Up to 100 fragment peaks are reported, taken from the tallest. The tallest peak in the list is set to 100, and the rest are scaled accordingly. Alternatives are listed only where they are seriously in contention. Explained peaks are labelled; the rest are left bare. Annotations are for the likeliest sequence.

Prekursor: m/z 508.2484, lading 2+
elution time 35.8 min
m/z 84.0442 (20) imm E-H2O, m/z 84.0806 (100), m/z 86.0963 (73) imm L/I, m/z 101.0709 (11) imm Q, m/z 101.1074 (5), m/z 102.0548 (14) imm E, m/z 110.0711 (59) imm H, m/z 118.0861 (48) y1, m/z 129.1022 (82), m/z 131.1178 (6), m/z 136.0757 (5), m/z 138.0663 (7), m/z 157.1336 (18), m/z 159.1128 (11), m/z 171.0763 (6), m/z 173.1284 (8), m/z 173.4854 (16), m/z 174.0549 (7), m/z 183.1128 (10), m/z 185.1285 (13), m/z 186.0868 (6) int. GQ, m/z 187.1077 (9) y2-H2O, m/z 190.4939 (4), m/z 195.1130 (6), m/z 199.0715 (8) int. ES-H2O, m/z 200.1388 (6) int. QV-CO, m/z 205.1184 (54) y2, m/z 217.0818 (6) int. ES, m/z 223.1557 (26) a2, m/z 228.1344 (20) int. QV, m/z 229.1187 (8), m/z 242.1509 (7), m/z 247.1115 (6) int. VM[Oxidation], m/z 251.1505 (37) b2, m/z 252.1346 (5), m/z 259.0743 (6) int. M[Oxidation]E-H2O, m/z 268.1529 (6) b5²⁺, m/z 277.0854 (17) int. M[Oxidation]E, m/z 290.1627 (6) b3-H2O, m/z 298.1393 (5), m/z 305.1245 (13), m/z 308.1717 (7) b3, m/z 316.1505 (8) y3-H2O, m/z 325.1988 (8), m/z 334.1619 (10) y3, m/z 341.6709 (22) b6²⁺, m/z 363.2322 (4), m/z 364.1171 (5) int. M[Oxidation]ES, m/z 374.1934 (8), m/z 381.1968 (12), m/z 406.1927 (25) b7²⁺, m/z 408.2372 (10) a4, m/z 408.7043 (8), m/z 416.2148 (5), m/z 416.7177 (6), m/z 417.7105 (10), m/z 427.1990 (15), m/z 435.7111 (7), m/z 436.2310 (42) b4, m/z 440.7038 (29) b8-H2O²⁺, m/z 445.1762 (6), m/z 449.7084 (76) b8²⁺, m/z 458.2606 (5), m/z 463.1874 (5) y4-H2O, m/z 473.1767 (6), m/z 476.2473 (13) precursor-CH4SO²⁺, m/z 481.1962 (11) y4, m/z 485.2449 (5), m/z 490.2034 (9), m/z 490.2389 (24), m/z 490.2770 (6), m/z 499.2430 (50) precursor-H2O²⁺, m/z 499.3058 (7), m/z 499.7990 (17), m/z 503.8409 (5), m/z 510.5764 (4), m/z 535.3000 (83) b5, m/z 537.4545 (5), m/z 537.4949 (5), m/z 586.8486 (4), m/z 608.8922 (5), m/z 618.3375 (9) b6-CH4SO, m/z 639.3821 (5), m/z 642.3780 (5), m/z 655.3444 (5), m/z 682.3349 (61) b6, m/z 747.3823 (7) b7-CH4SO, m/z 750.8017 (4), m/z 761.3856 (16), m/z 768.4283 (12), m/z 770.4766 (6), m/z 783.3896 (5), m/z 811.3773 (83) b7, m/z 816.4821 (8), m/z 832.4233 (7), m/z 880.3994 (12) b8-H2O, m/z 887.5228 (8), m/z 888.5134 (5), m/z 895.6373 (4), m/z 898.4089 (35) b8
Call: HLGQVM[Oxidation]ESV [0.99]
PTMs: oxidation on M6; Calculated mass: 1014.4804 Da; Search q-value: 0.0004; Taxon: Homo sapiens

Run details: Organism(s): Homo sapiens. Conditions of this sample: run type: fraction series; strain: SK-N-MC expressing HLA-A*02:01; material: cells; health: Ewing sarcoma; treatment: interferon gamma; dose: 100 IU/mL; time: 24 h; extract: HLA class I peptides (bb7.2 immunoprecipitation); fraction: 7. Which protease was used? None; the peptides were measured undigested. Data were collected with HCD fragmentation on Orbitrap Fusion.